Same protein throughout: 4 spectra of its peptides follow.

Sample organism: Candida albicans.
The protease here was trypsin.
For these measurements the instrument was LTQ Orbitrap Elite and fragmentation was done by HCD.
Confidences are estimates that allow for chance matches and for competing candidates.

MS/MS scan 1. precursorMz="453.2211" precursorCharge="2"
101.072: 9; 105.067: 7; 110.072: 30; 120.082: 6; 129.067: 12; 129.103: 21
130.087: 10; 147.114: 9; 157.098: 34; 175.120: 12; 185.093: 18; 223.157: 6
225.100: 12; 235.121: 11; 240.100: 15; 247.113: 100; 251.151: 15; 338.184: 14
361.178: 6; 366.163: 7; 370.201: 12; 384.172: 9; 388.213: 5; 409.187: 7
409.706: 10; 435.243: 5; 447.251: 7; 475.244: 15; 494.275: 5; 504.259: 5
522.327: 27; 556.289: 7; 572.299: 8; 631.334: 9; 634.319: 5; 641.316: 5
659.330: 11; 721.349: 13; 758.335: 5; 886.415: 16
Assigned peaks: 247.11: y2 +PM | 384.17: y3 +H | 634.32: y5 +HL | 721.35: y6 +S | 361.18: y6^2 | 409.71: y7^2 +P | 185.09: b2 +SP | 409.19: b4 +SH | 659.33: b6 +LH | 366.16: y3-H2O | 504.26: b5-H2O | 641.32: b6-H2O | 157.10: a2 | 631.33: a6 | 223.16: internal HL-CO | 225.10: internal SH | 235.12: internal HP | 251.15: internal HL | 338.18: internal SHL | 388.21: internal HLH | 475.24: internal SHLH | 572.30: internal PSHLH | 110.07: immonium H
Match: SPSHLHPM (confidence 99%)

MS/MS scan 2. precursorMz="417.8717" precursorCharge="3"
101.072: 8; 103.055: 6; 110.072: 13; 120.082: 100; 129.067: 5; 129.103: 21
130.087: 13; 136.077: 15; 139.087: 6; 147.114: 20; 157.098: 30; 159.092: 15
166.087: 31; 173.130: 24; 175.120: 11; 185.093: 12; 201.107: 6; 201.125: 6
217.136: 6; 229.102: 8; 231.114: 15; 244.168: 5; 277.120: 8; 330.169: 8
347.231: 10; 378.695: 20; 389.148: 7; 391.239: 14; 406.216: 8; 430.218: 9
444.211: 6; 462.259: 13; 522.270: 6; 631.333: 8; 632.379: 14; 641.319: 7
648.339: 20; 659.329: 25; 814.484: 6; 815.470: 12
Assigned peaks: 166.09: y1 +F | 185.09: b2 +SP | 522.27: b5 +SHL | 659.33: b6 +H | 330.17: b6^2 | 378.70: b7^2 +P | 444.21: b8^2 +M | 277.12: y2-NH3 | 641.32: b6-H2O | 157.10: a2 | 631.33: a6 | 201.11: internal PM-CO | 229.10: internal PM | 101.07: immonium Q | 110.07: immonium H | 120.08: immonium F
Match: SPSHLHPMAQF (confidence 99%)

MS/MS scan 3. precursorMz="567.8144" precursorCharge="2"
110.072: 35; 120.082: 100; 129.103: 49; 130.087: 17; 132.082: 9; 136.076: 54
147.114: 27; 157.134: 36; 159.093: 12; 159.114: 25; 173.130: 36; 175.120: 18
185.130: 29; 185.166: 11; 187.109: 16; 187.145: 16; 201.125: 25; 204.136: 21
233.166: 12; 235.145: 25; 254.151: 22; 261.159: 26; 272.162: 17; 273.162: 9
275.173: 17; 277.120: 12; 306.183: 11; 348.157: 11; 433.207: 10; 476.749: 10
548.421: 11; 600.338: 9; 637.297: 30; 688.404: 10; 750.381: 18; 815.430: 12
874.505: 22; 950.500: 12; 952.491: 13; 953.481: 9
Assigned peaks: 147.11: y1 +K | 261.16: y2 +N | 433.21: y4 +GD | 637.30: y6 +GF | 750.38: y7 +L | 950.50: y9 +SL | 185.13: b2 +LA | 272.16: b3 +S | 129.10: y1-H2O | 130.09: y1-NH3 | 254.15: b3-H2O | 157.13: a2 | 120.08: immonium F
Match: LASLLGFGDNK (confidence 99%)

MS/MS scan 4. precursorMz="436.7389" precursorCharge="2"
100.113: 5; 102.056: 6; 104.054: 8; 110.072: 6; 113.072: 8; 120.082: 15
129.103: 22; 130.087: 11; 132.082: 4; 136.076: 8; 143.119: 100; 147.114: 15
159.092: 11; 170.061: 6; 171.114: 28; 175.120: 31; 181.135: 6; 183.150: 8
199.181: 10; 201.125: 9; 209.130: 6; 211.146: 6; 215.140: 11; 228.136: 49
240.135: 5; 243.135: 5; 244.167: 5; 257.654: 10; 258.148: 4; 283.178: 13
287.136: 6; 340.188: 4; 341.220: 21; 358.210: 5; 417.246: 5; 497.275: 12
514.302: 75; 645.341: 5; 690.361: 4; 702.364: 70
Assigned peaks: 175.12: y1 +R | 417.25: y3 +IE | 514.30: y4 +P | 257.65: y4^2 | 645.34: y5 +M | 702.36: y6 +G | 171.11: b2 +GI | 228.14: b3 +G | 287.14: y2-NH3 | 497.28: y4-NH3 | 143.12: a2 | 183.15: internal PI-CO | 211.15: internal PI | 215.14: internal IE-CO | 243.14: internal IE | 340.19: internal PIE | 102.06: immonium E | 104.05: immonium M
Match: GIGMPIER (confidence 99%)

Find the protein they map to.
Citrate synthase (CIT1, A0A1D8PSH3).

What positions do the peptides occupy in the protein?
SPSHLHPM (157-164), SPSHLHPMAQF (157-167), LASLLGFGDNK (239-249), GIGMPIER (441-448).

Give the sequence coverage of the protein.
They cover 6% of the protein, 30 of its 467 residues.